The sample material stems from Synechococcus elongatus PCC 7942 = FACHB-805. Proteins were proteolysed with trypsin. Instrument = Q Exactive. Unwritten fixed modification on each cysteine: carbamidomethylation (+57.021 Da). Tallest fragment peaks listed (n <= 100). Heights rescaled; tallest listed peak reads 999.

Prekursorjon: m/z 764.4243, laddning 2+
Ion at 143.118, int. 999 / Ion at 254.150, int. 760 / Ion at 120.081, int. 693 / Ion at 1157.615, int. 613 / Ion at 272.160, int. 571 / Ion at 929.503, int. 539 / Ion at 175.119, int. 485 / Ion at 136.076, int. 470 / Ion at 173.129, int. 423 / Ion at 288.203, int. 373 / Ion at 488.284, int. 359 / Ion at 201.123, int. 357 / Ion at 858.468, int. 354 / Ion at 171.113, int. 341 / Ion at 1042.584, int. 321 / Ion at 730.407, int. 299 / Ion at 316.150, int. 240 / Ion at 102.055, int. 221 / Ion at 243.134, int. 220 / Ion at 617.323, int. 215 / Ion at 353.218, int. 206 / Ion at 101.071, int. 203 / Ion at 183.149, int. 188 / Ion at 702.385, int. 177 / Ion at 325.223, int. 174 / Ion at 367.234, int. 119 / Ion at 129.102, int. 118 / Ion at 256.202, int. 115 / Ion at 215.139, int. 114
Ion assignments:
143.118	a2
254.150	b3-H2O
1157.615	y10
272.160	b3
929.503	y8
175.119	y1
173.129	int TV-CO
288.203	y2
488.284	y4
201.123	int TV
858.468	y7
171.113	b2
1042.584	y9
730.407	y6
316.150	int TVD
102.055	E immonium
243.134	int LE
617.323	y5
353.218	b4-H2O
101.071	Q immonium
215.139	int LT
Proposed peptides:
1. GLTVDLAQLEAEIR (prob. 99%)
Formula: C66H114N18O23
Monoisotopic mass: 1526.8304 Da
Intensity explained: 80%
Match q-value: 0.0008
Protein match: Bifunctional pantoate ligase/cytidylate kinase (panC/cmk, Q31P38)
Location: 449-462
Precursor neutral mass: 1526.834 Da
Order not shown by the fragments: G1-L2, A11-E12